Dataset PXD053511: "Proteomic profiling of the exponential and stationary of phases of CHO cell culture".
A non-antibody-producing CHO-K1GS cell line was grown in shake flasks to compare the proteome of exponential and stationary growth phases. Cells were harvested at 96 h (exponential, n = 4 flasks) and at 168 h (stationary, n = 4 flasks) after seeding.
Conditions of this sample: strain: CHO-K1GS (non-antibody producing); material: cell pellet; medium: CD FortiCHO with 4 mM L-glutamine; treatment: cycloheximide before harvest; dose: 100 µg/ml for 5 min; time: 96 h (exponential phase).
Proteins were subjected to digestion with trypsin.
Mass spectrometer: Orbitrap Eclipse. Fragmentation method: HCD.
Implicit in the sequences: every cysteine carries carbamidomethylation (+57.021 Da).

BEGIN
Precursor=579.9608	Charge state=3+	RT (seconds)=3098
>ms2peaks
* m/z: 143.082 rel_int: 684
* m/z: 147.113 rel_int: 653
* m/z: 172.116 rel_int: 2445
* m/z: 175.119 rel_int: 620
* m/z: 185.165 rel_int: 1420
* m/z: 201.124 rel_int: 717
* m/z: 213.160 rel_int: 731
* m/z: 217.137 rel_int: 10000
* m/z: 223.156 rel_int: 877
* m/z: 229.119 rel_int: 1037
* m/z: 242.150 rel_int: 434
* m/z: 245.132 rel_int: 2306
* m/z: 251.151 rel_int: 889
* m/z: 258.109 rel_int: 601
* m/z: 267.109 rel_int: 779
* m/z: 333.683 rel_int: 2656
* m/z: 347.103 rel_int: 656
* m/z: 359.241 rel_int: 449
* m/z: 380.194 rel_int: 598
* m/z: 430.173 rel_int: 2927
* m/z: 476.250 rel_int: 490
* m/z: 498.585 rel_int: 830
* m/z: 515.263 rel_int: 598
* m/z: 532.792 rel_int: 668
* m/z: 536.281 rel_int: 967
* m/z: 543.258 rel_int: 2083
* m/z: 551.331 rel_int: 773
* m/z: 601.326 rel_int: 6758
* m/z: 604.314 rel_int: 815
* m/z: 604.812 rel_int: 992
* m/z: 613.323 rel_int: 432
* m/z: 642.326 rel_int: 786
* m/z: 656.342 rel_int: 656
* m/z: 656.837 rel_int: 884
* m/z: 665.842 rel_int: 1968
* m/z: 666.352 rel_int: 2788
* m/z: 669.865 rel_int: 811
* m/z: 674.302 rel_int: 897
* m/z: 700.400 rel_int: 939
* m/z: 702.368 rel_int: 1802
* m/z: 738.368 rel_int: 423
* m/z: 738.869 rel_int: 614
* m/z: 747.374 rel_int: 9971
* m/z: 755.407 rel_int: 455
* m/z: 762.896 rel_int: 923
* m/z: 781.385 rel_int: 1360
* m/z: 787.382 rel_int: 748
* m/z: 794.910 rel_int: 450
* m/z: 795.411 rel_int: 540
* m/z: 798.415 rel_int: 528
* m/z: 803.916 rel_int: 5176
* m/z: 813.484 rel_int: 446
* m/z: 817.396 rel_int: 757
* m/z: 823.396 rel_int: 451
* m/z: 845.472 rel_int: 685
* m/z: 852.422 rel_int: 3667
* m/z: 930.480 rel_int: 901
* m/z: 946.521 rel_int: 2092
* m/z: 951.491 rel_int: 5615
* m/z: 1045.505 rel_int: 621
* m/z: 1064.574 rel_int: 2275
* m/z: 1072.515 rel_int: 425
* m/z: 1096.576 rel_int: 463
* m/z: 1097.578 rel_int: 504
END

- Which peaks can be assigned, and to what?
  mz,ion
217.14,a2
747.37,y12++
601.33,y10++
951.49,y8
803.92,y13++
852.42,y7
430.17,int. YEH
666.35,y5
333.68,y5++
245.13,b2
1064.57,y9
543.26,int. LYEH
665.84,y11++
185.17,int. IV-CO
781.39,y6
536.28,y13+++
674.30,b5
251.15,int. HI
656.84,y11-H2O++
223.16,int. HI-CO
498.59,y12+++
267.11,int. EH
551.33,y4
787.38,b6
213.16,int. IV
532.79,y9++
147.11,y1
738.87,y12-H2O++ 13C
380.19,int. EHI
795.41,y13-H2O++ 13C
476.25,y8++
794.91,y13-H2O++
1072.52,b9
738.37,y12-H2O++

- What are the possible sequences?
  * MLYEHIVADDRFTK (99%)
Likely co-fragmented peptide: IDIDPEETVK (2+, m/z 579.80): b2 229.12, y6 702.37, y7 817.40, y8 930.48, y9 1045.51